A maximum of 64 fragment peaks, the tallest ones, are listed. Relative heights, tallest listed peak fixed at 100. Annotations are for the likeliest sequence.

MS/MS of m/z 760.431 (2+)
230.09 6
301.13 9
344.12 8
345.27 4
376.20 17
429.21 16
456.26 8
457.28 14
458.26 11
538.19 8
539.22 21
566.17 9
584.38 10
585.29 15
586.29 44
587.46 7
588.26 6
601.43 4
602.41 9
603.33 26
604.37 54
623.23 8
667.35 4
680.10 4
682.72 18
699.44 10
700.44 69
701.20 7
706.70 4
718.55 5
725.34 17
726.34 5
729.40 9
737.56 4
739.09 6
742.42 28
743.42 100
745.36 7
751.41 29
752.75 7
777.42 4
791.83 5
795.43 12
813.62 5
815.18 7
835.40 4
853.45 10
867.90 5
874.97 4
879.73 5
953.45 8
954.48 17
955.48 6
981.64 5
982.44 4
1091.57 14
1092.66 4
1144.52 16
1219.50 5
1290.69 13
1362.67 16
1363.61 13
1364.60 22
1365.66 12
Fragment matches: 376.20 y1 +K[TMT6plex], 539.22 y2 +Y, 725.34 y3 +W, 853.45 y4 +Q, 954.48 y5 +T, 1091.57 y6 +H, 1219.50 y7 +Q, 301.13 b1 +[TMT6plex]-A, 429.21 b2 +Q, 566.17 b3 +H, 667.35 b4 +T, 795.43 b5 +Q, 1144.52 b7 +WY, 835.40 y4-H2O, 777.42 b5-H2O, 538.19 a3, 953.45 a6, 751.41 precursor-H2O^2+, 726.34 y3 isotope, 955.48 y5 isotope, 1092.66 y6 isotope
Peptide: [TMT6plex]-AQHTQWYK[TMT6plex]
Reliability: 90%
Modified residues: a TMT 6/10/11-plex tag on the N-terminus and a TMT 6/10/11-plex tag on K8; Formula: C65[13C]8H108N16[15N]2O17; Theoretical neutral mass: 1518.8349 Da; Intensity explained: 27%; Protein: Rab11 family-interacting protein 5 (RAB11FIP5, Q9BXF6); Protein's organism: Homo sapiens; Neutral mass: 1518.847 Da; Order taken from the database: none

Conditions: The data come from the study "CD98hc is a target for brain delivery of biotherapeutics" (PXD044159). Source organism: Homo sapiens. Enzymatic digestion was performed using trypsin. Acquisition: CID on Orbitrap Fusion. Fragment m/z values are accurate only to about 0.5.